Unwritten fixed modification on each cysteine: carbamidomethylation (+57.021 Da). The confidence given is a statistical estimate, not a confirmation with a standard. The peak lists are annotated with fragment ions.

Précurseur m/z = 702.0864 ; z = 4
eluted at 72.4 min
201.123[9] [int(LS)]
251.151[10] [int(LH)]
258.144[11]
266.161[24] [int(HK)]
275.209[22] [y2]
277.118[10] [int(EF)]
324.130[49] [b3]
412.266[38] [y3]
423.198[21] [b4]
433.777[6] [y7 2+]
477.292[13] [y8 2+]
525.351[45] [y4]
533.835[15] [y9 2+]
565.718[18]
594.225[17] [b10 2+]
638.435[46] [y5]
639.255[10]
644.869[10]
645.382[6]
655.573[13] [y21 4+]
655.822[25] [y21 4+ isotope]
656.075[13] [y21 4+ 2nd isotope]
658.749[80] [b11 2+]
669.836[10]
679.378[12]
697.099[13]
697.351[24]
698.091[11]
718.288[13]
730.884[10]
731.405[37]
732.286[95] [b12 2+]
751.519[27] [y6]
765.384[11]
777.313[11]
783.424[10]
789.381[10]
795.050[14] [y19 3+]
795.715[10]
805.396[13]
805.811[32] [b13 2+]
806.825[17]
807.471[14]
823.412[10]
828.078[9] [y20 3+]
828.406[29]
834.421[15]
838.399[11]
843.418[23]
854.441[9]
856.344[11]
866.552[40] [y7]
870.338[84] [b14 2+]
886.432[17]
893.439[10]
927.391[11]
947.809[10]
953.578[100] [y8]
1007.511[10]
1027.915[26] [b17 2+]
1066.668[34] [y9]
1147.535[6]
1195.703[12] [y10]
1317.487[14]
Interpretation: DAHVCGRCCAEFFELSDLLLHKK (0.99)
Molecular formula: C121H189N35O36S3 | Explained intensity: 67% | Backbone bonds with an ion: 15 of 22 | Taxon: Homo sapiens | Precursor neutral mass: 2804.316 Da

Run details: The sample is from Homo sapiens. The sample: strain: U2OS; treatment: hydroxyurea; time: 24 h; extract: His10-SUMO-2 conjugate purification (denaturing). Protease for the digest: trypsin. Peptide fragmentation: HCD.